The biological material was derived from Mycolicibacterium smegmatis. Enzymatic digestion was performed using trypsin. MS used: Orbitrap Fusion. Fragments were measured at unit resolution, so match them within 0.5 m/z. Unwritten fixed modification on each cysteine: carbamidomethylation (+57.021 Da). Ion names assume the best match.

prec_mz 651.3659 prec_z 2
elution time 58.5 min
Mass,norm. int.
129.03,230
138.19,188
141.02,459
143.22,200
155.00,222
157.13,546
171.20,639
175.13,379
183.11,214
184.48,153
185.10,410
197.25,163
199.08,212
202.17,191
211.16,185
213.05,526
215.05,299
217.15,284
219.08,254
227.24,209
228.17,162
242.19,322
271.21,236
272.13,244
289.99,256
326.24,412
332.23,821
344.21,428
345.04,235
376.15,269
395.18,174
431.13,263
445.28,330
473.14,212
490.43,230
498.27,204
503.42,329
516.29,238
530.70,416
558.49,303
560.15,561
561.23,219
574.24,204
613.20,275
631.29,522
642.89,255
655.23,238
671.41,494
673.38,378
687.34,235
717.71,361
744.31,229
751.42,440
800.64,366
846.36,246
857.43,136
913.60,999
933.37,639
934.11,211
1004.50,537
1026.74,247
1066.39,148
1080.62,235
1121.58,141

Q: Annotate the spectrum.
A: y8 at 913.60 | b2 at 171.20 | y1-H2O at 157.13 | b6 at 631.29 | y6 at 671.41 | y9(2+) at 530.70 | y1 at 175.13 | y7 at 800.64 | b3 at 242.19 | a2 at 143.22

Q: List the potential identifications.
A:
#1 VAAM[+15.9949]LENLAVVR	98%

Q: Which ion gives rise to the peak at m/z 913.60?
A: mz=913.60; ion=y8; description=the last 8 residues (LENLAVVR), charge 1+

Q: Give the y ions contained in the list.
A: y1, y6, y7, y8 and y9.